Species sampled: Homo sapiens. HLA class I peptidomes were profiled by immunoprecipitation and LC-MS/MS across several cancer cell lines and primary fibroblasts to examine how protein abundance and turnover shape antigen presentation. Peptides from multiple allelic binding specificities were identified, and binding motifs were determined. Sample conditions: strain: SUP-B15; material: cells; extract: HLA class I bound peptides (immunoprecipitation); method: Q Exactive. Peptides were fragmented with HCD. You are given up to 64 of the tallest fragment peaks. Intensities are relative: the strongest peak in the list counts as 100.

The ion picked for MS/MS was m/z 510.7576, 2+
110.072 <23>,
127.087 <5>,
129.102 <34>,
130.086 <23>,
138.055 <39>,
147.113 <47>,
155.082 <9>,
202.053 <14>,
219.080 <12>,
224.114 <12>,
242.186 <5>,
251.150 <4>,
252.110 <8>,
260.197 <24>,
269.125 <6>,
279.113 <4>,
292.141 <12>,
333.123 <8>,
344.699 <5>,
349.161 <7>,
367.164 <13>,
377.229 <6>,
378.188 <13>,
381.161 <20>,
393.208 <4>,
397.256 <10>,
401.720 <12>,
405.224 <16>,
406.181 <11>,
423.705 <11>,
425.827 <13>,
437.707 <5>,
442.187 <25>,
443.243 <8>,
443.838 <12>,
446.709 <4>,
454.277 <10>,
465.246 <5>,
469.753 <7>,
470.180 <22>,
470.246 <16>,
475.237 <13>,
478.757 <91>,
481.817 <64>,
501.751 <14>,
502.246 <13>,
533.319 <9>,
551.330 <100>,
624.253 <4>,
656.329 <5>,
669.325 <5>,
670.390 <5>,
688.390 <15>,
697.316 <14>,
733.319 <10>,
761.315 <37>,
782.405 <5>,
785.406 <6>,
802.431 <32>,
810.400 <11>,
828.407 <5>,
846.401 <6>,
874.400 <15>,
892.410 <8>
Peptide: AM[Oxidation]NHPGHLK [0.99]
Theoretical neutral mass: 1019.4971 Da
Error: +3.5 ppm
From protein: Dihydrofolate reductase (DHFR, P00374)
Observed mass: 1019.501 Da
Peak identities:
110.072 <23> (imm(H)),
127.087 <5> (?),
129.102 <34> (y1-H2O+),
130.086 <23> (y1-NH3+),
138.055 <39> (?),
147.113 <47> (y1+),
155.082 <9> (b2-CH4SO+),
202.053 <14> (?),
219.080 <12> (b2+),
224.114 <12> (NH-CO internal),
242.186 <5> (y2-H2O+),
251.150 <4> (HL internal),
252.110 <8> (NH internal),
260.197 <24> (y2+),
269.125 <6> (b3-CH4SO+),
279.113 <4> (?),
292.141 <12> (HPG internal),
333.123 <8> (b3+),
344.699 <5> (y6++),
349.161 <7> (NHP internal),
367.164 <13> (?),
377.229 <6> (?),
378.188 <13> (?),
381.161 <20> (b7++),
393.208 <4> (y7-NH3++),
397.256 <10> (y3+),
401.720 <12> (y7++),
405.224 <16> (PGHL internal),
406.181 <11> (b4-CH4SO+),
423.705 <11> (?),
425.827 <13> (?),
437.707 <5> (b8++),
442.187 <25> (a4+),
443.243 <8> (?),
443.838 <12> (?),
446.709 <4> (?),
454.277 <10> (y4+),
465.246 <5> (?),
469.753 <7> (?),
470.180 <22> (b4+),
470.246 <16> (?),
475.237 <13> (y8++),
478.757 <91> (parent-CH4SO++),
481.817 <64> (?),
501.751 <14> (parent-H2O++),
502.246 <13> (parent-NH3++),
533.319 <9> (?),
551.330 <100> (y5+),
624.253 <4> (b6+),
656.329 <5> (?),
669.325 <5> (?),
670.390 <5> (?),
688.390 <15> (y6+),
697.316 <14> (b7-CH4SO+),
733.319 <10> (a7+),
761.315 <37> (b7+),
782.405 <5> (?),
785.406 <6> (y7-NH3+),
802.431 <32> (y7+),
810.400 <11> (b8-CH4SO+),
828.407 <5> (?),
846.401 <6> (a8+),
874.400 <15> (b8+),
892.410 <8> (?)